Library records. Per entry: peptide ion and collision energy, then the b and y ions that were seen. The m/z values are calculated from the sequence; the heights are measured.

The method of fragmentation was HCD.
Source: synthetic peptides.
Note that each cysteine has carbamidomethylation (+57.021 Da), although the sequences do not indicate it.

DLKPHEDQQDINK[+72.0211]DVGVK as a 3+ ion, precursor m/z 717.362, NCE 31
147.113 (100) "y1" / 152.105 (2) "y3++" / 229.118 (45) "b2" / 246.181 (12) "y2" / 303.203 (34) "y3" /
357.213 (6) "b3" / 402.271 (30) "y4" / 416.232 (35) "y7++" / 418.201 (40) "b7++" / 454.266 (1) "b4" /
472.774 (3) "y8++" / 482.230 (33) "b8++" / 517.298 (16) "y5" / 591.325 (14) "b5" / 603.773 (76) "b10++" /
658.346 (2) "y11++" / 660.315 (21) "b11++" / 780.381 (8) "y13++" / 817.394 (2) "b13++" / 831.457 (100) "y7" /
848.910 (38) "y14++" / 874.908 (3) "b14++" / 897.437 (47) "y15++" / 944.541 (41) "y8" / 961.484 (11) "y16++" /
963.453 (6) "b8" / 1059.568 (30) "y9" / 1091.512 (3) "b9" / 1187.627 (15) "y10" / 1206.539 (5) "b10" /
1315.685 (3) "y11" / 1433.666 (2) "b12" / 1559.755 (11) "y13"

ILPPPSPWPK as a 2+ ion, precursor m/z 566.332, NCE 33
147.113 (48) "y1" / 227.175 (43) "b2" / 244.166 (69) "y2" / 356.195 (19) "y6++" / 404.721 (100) "y7++" /
453.248 (69) "y8++" / 527.298 (22) "y4" / 614.330 (11) "y5" / 711.382 (68) "y6" / 808.435 (53) "y7" /
905.488 (34) "y8"

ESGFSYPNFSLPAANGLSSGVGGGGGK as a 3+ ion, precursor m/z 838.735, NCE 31
147.113 (15) "y1" / 204.134 (5) "y2" / 217.082 (12) "b2" / 261.156 (9) "y3" / 266.148 (2) "y7++" /
274.103 (12) "b3" / 318.177 (7) "y4" / 375.199 (16) "y5" / 421.172 (6) "b4" / 432.220 (56) "y6" /
438.233 (4) "y11++" / 508.204 (3) "b5" / 531.289 (18) "y7" / 559.283 (24) "y14++" / 588.310 (36) "y8" /
643.328 (44) "y16++" / 671.267 (19) "b6" / 675.342 (46) "y9" / 699.870 (4) "y17++" / 762.374 (100) "y10" /
875.458 (12) "y11" / 882.363 (4) "b8" / 922.469 (1) "y21++" / 932.480 (29) "y12" / 1004.000 (1) "y22++" /
1046.522 (28) "y13" / 1047.516 (13) "y23++" / 1116.463 (4) "b10" / 1117.560 (15) "y14" / 1149.561 (3) "y25++" /
1188.597 (6) "y15" / 1229.547 (10) "b11" / 1285.650 (43) "y16" / 1397.637 (1) "b13" / 1398.734 (4) "y17" /
1632.834 (2) "y19"